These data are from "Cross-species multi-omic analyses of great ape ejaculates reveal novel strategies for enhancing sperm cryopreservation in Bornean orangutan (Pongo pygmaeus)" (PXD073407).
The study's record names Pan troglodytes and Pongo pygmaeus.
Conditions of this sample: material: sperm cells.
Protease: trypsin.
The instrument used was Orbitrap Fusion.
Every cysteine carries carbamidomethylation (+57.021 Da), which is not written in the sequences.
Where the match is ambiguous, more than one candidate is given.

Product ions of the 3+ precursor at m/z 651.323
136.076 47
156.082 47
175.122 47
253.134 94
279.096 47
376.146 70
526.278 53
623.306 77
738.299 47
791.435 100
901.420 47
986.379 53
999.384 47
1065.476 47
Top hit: KHSLPDLPYDYGALEPH
Match confidence: leaning
Measured neutral mass: 1950.947 Da
Interpreted peaks:
y2: 253.13
y6: 623.31
y8: 901.42
b7: 791.44
b9^2: 526.28
internal YD: 279.10
internal PYD: 376.15
immonium Y: 136.08